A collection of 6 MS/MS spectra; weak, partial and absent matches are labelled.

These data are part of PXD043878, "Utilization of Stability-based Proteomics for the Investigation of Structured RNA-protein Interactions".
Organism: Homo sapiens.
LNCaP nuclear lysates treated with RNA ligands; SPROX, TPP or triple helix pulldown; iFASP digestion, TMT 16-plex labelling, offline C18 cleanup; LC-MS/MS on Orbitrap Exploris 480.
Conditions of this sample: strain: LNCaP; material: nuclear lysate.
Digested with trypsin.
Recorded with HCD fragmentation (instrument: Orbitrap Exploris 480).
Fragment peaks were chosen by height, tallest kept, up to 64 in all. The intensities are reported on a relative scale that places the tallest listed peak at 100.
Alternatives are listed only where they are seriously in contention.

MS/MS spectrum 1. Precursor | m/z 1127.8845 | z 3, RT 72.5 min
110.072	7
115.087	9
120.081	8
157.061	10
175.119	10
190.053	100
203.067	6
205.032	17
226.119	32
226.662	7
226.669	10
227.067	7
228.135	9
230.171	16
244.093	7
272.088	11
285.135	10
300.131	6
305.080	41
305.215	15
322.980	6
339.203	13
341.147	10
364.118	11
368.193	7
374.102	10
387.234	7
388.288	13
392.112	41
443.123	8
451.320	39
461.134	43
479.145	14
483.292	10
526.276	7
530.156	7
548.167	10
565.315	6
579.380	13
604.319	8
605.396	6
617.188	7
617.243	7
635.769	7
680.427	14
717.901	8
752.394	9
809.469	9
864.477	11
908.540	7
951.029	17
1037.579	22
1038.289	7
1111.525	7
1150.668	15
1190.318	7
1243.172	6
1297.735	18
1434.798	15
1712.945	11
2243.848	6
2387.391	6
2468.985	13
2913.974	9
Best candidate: (+42.01)-M(+15.99)DSSSSSSAAGLGAVDPQLQHFIEVETQK(+304.21)
Posterior probability: 0.99
From protein: Mitochondrial import inner membrane translocase subunit Tim8 A (TIMM8A, O60220) | Neutral mass: 3380.632 Da | Order not fixed by the main ion series: S5-D16, P17-Q20
Peaks accounted for: imm. H 110.07, imm. F 120.08, b1 190.05, int. DS 203.07, int. PQ 226.12, int. GLG 228.14, int. HF 285.14, b2 305.08, tag ion 305.22, int. PQL 339.20, int. DPQ 341.15, a3 364.12, b3-H2O 374.10, b3 392.11, y1 451.32, b4-H2O 461.13, b4 479.15, int. LQHF 526.28, b5-H2O 548.17, y2 579.38, int. PQLQH 604.32, y3 680.43, y9++ 717.90, y4 809.47, y5 908.54, y13++ 951.03, y6 1037.58, y7 1150.67, y8 1297.74, y9 1434.80

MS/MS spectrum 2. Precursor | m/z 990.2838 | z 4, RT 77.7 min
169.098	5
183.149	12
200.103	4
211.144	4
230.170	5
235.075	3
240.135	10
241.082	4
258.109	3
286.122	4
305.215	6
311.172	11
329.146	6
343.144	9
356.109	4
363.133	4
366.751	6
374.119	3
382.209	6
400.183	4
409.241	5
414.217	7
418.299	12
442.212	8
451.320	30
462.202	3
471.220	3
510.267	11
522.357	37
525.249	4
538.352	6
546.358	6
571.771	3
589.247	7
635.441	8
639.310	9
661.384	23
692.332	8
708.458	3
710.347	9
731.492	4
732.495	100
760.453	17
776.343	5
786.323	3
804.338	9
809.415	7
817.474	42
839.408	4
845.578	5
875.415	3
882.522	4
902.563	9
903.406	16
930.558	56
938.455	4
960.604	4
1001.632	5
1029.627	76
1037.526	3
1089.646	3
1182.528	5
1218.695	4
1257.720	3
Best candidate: (+304.21)-IQDVGLVPMGGVM(+15.99)SGAVPAAAAQEAVEEDIPIAK(+304.21)
Posterior probability: 0.80
Runners-up: (+304.21)-IQDVGLVPM(+15.99)GGVMSGAVPAAAAQEAVEEDIPIAK(+304.21) (prob. 0.10)
These differ only in where the modification sits.
From protein: Large ribosomal subunit protein bL12m (MRPL12, P52815) | Neutral mass: 3957.106 Da
Peaks accounted for (top candidate): int. PA 169.10, int. IP-CO 183.15, int. AQ 200.10, int. IP 211.14, int. M(+15.99)S 235.08, int. PAA 240.14, int. QE 258.11, int. PMG 286.12, tag ion 305.22, int. PAAA 311.17, int. AQE 329.15, int. PMGG 343.14, int. EED-H2O 356.11, int. M(+15.99)SGA 363.13, y4++ 366.75, int. EED 374.12, int. PAAAA 382.21, int. QDVG 400.18, b1 418.30, int. PMGGV 442.21, y1 451.32, int. PAAAAQ 510.27, y2 522.36, b2 546.36, int. PMGGVM(+15.99) 589.25, y3 635.44, b3 661.38, y4 732.50, b4 760.45, b5 817.47, y5 845.58, a6 902.56, b6 930.56, y6 960.60, a7 1001.63, b7 1029.63, y7 1089.65, y8 1218.70, b9 1257.72

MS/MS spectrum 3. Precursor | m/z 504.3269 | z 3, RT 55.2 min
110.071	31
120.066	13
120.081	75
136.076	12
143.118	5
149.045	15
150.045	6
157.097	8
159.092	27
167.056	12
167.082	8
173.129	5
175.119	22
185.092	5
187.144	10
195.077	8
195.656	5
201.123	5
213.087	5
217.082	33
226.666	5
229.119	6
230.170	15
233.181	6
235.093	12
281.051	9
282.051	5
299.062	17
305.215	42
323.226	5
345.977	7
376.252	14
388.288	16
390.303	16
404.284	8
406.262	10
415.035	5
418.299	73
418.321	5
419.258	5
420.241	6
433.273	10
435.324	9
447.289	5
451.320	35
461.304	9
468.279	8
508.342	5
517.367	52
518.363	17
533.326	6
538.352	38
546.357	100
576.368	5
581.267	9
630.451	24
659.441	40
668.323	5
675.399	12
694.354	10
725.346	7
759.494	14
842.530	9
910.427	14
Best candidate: (+304.21)-LVLETLSK(+304.21)
Posterior probability: 0.99
From protein: AT-rich interactive domain-containing protein 1A (ARID1A, O14497) | Neutral mass: 1509.959 Da | Order not fixed by the main ion series: T5-L6
Peaks accounted for: tag ion 305.22, a1 390.30, b1 418.30, y1 451.32, b2 517.37, y2 538.35, b3 630.45, b4 759.49, b5-H2O 842.53

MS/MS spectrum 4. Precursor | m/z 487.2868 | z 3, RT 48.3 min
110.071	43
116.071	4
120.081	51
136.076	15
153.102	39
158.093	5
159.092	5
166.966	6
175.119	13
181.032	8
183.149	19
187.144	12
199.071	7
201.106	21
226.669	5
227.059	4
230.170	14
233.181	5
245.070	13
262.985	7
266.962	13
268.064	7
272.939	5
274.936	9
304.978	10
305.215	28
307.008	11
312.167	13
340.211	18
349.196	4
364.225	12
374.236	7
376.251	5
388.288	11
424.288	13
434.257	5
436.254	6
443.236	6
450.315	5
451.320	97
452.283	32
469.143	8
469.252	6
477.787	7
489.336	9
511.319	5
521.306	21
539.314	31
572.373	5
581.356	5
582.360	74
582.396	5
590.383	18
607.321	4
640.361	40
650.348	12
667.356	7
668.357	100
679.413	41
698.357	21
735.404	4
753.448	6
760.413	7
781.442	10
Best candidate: (+304.21)-FSEIPMK(+304.21)
Posterior probability: 0.99
From protein: SWI/SNF-related matrix-associated actin-dependent regulator of chromatin subfamily D member 2 (SMARCD2, Q92925) | Neutral mass: 1458.839 Da | Order not fixed by the main ion series: none
Peaks accounted for: imm. F 120.08, tag ion 305.22, y3++ 340.21, a1 424.29, y1 451.32, b1 452.28, a2 511.32, b2-H2O 521.31, b2 539.31, y2 582.36, a3 640.36, b3-H2O 650.35, b3 668.36, y3 679.41, a4 753.45, b4 781.44

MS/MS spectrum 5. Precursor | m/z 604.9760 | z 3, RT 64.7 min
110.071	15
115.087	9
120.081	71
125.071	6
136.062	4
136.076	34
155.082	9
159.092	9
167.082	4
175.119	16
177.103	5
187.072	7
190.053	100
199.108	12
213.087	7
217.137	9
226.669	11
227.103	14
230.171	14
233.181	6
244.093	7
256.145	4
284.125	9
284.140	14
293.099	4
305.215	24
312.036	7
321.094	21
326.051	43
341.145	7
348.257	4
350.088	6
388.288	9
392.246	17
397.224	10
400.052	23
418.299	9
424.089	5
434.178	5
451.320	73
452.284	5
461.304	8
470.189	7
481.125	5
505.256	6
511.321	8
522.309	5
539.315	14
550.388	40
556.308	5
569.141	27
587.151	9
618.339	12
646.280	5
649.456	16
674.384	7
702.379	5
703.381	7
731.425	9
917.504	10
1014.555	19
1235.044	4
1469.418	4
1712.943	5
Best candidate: (+42.01)-M(+15.99)MLGPEGGEGFVVK(+304.21)
Posterior probability: 0.85
From protein: Heterogeneous nuclear ribonucleoprotein F (HNRNPF, P52597) | Neutral mass: 1811.906 Da | Order not fixed by the main ion series: G4-F11
Peaks accounted for: imm. F 120.08, b1 190.05, int. EGG 244.09, int. GPE 284.13, a2 293.10, tag ion 305.22, b2 321.09, int. GPEG 341.15, b3 434.18, y1 451.32, int. PEGGE 470.19, y2 550.39, y3 649.46

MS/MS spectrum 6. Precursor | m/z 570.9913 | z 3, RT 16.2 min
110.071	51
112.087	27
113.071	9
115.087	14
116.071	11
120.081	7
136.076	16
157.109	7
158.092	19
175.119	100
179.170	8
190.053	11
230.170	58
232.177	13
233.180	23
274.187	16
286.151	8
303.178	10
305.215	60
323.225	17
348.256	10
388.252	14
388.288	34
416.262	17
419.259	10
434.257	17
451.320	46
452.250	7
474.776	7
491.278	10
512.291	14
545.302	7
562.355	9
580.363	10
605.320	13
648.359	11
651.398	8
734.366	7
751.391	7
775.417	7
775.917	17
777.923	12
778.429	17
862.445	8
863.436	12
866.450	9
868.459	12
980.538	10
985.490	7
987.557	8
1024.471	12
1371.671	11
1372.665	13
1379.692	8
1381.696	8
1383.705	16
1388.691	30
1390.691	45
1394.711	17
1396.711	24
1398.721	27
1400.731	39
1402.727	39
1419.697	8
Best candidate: (+304.21)-EGNEK(+304.21)EIQR
Posterior probability: 0.99
From protein: Phosphatidylinositol 3-kinase regulatory subunit alpha (PIK3R1, P27986) | Neutral mass: 1709.952 Da | Order not fixed by the main ion series: none
Peaks accounted for: imm. R-NH3 112.09, y1-H2O 157.11, y1-NH3 158.09, y1 175.12, y2-NH3 286.15, y2 303.18, tag ion 305.22, y3 416.26, b1 434.26, b2 491.28, y4 545.30, b3 605.32, b6++ 648.36, b4 734.37